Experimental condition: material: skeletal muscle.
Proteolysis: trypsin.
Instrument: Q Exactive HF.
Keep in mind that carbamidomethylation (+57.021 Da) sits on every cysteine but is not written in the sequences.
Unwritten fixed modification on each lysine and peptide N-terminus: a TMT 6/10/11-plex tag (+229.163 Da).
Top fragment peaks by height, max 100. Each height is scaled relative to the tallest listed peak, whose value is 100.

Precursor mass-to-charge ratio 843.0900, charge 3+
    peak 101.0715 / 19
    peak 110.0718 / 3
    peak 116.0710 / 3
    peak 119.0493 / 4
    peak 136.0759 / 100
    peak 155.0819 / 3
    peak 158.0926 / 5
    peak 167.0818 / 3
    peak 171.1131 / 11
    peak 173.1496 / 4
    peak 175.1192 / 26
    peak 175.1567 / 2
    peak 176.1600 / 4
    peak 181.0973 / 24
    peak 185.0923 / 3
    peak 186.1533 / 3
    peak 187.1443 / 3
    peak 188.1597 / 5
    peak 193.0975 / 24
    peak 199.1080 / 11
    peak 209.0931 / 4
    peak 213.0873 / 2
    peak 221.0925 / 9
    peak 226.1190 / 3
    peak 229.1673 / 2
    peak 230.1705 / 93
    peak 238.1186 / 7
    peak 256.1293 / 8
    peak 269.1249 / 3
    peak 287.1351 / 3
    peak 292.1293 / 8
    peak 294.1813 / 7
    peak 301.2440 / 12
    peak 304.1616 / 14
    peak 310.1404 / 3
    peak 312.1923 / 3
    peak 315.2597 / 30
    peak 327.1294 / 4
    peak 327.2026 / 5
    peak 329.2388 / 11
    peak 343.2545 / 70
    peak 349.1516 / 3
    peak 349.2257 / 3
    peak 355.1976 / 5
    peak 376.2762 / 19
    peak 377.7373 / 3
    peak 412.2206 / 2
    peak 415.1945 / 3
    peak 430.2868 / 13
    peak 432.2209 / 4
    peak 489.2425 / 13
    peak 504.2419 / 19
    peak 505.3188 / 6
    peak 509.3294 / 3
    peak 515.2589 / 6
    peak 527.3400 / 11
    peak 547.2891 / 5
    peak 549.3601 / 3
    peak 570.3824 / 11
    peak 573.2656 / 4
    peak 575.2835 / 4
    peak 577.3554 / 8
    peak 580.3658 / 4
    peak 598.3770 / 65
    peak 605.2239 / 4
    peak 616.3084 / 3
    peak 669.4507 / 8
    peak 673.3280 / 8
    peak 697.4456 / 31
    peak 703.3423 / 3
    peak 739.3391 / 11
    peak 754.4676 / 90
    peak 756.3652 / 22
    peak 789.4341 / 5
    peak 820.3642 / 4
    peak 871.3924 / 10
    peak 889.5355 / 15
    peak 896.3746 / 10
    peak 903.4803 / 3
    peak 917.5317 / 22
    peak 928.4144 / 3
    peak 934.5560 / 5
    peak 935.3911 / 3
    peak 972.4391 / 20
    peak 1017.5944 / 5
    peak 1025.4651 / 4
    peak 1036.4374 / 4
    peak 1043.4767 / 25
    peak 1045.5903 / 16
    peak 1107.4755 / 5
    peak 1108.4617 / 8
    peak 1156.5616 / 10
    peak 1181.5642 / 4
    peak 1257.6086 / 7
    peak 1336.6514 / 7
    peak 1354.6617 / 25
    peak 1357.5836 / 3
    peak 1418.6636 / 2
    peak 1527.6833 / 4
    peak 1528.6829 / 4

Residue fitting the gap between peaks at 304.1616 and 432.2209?
For a gap of 128.0593, the match is glutamine (Q), with residue mass 128.0586.

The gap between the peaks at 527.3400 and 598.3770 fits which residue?
That is a gap of 71.0370, so it matches alanine (A) (residue mass 71.0371).

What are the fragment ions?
{"101.0715": "imm Q", "136.0759": "imm Y", "158.0926": "y1-NH3", "167.0818": "PS-H2O internal", "171.1131": "AV internal", "175.1192": "y1", "181.0973": "PT-H2O internal", "185.0923": "PS internal", "193.0975": "GY-CO internal", "199.1080": "PT internal", "221.0925": "GY internal", "226.1190": "QP internal", "230.1705": "tag ion", "238.1186": "PSA-H2O internal", "256.1293": "PSA internal", "287.1351": "y2-NH3", "292.1293": "YQ internal", "294.1813": "PTL-H2O internal", "304.1616": "y2", "312.1923": "PTL internal", "315.2597": "a1", "343.2545": "b1", "349.1516": "GYQ internal", "355.1976": "PSAV internal", "412.2206": "PSAVG internal", "415.1945": "y3-NH3", "432.2209": "y3", "509.3294": "b3-H2O", "515.2589": "y4-CH4SO", "527.3400": "b3", "570.3824": "a4", "575.2835": "PSAVGY internal", "580.3658": "b4-H2O", "598.3770": "b4", "616.3084": "y5-CH4SO", "669.4507": "a5", "673.3280": "y6-CH4SO", "697.4456": "b5", "754.4676": "b6", "820.3642": "y7-CH4SO", "889.5355": "a7", "917.5317": "b7", "935.3911": "y8-CH4SO", "1017.5944": "a8", "1036.4374": "y9-CH4SO", "1045.5903": "b8", "1107.4755": "y10-CH4SO", "1418.6636": "y13-CH4SO"}

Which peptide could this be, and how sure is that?
IPSAVGYQPTLATDM[Oxidation]GTM[Oxidation]QER
ID confidence: 99%

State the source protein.
ATP synthase F(1) complex catalytic subunit beta, mitochondrial (Atp5f1b, P56480), residues 325 to 345.

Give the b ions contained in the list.
b1, b3, b4, b5, b6, b7 and b8.

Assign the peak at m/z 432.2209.
m/z 432.2209, ion y3, the last 3 residues (QER), charge 1+.

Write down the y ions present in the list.
y1, y2 and y3.